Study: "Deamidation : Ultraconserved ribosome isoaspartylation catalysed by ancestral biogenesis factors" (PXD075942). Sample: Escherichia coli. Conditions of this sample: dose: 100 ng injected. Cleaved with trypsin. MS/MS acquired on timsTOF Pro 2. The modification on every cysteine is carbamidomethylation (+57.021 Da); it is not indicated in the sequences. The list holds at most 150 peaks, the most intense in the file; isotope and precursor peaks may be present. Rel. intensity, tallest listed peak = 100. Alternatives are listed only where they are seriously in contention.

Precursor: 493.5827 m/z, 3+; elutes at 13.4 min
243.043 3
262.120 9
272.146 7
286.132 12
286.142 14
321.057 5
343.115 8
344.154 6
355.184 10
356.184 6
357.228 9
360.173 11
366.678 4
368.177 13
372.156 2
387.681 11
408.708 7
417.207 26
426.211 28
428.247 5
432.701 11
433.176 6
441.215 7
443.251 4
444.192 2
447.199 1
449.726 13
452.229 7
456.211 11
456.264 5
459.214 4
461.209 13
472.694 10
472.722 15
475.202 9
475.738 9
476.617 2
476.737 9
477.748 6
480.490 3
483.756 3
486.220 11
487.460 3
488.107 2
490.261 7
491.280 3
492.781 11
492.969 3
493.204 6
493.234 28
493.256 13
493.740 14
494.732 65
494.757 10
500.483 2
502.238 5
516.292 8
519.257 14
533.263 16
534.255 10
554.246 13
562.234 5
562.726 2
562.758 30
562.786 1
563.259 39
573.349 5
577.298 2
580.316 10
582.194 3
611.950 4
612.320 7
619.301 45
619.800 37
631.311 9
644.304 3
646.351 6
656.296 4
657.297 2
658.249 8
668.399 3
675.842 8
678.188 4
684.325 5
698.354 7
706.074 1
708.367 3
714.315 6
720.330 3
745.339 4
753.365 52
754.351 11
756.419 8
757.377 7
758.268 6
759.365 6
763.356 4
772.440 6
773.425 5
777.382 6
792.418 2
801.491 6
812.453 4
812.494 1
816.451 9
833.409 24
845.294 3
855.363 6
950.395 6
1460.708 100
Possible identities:
1. QLLGDAQPHTGGER (confident)
Explained intensity: 28%
Source protein: ATP-dependent RNA helicase DeaD (deaD, Q8XA87)
Residues: 558-571
Residues the ladder does not order: G4-D5, P8-H9, T10-R14
Assigned peaks: 519.257 [y5] | 753.365 [y7] | 441.215 [y8²⁺] | 476.737 [y9²⁺] | 562.758 [y11²⁺] | 619.301 [y12²⁺] | 675.842 [y13²⁺] | 344.154 [y3-NH3] | 368.177 [y7-H2O²⁺] | 432.701 [y8-NH3²⁺] | 554.246 [y11-NH3²⁺] | 580.316 [b6-H2O] | 708.367 [b7-H2O] | 644.304 [b13-NH3²⁺] | 286.142 [int(LGD)] | 563.259 [y11²⁺ isotope] | 619.800 [y12²⁺ isotope]